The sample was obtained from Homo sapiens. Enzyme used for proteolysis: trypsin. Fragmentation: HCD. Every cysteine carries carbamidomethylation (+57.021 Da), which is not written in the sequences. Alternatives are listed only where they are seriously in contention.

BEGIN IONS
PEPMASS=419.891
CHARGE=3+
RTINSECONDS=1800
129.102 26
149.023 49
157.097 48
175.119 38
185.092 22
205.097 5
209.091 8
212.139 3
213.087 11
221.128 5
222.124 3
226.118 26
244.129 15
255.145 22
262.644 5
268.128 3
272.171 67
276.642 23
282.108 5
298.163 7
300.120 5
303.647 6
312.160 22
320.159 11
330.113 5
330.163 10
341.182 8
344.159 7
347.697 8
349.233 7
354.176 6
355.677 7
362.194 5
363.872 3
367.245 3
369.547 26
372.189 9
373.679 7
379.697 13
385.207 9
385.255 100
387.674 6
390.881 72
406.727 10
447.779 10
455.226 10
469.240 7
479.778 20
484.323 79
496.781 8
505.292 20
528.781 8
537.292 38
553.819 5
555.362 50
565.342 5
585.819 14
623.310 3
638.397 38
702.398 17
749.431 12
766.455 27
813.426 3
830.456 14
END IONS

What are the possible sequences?
SPDKQM(+15.99)AVLPR
Probability correct: 0.99
Close rivals: -

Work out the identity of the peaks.
157.10 -> a2; 175.12 -> y1; 185.09 -> b2; 213.09 -> int(PD); 244.13 -> int(DK); 255.15 -> y2-NH3; 272.17 -> y2; 282.11 -> b3-H2O; 300.12 -> b3; 341.18 -> int(PDK); 367.25 -> y3-H2O; 372.19 -> int(DKQ); 385.26 -> y3; 387.67 -> b7++; 390.88 -> y10+++; 447.78 -> y8-CH4SO++; 469.24 -> int(PDKQ); 479.78 -> y8++; 484.32 -> y4; 505.29 -> y9-CH4SO++; 528.78 -> y9-NH3++; 537.29 -> y9++; 553.82 -> y10-CH4SO++; 555.36 -> y5; 585.82 -> y10++; 638.40 -> y6-CH4SO; 702.40 -> y6; 766.46 -> y7-CH4SO; 813.43 -> y7-NH3; 830.46 -> y7